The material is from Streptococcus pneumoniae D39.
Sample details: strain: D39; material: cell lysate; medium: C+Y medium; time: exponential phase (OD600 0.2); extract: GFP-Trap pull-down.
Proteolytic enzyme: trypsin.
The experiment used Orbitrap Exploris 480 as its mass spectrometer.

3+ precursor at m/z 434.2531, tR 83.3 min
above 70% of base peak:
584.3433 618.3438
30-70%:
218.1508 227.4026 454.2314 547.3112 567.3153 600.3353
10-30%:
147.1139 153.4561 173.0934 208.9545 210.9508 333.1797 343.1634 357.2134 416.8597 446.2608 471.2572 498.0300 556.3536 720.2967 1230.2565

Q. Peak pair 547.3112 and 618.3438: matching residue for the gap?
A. Gap: 71.0326 | Match: alanine (A) | Residue mass: 71.0371

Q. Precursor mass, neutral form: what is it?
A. 1299.737 Da, found by subtracting 1.00728 from the m/z and multiplying the difference by 3.

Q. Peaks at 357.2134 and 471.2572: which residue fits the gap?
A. A gap of 114.0438 fits asparagine (N), residue mass 114.0429.

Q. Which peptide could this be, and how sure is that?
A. KDLNLVATLDAK - near certain, 99%

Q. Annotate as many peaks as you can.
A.
| m/z | ion |
|---|---|
| 147.1139 | y1+ |
| 173.0934 | internal AT |
| 218.1508 | y2+ |
| 333.1797 | y3+ |
| 343.1634 | internal DLN |
| 357.2134 | b3+ |
| 446.2608 | y4+ |
| 454.2314 | b4-NH3+ |
| 471.2572 | b4+ |
| 547.3112 | y5+ |
| 567.3153 | b5-NH3+ |
| 584.3433 | b5+ |
| 600.3353 | y6-H2O+ |
| 618.3438 | y6+ |

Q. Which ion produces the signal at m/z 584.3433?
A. m/z 584.3433: b5+, the first 5 residues (KDLNL), charge 1+.

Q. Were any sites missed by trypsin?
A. 1 missed: after K1.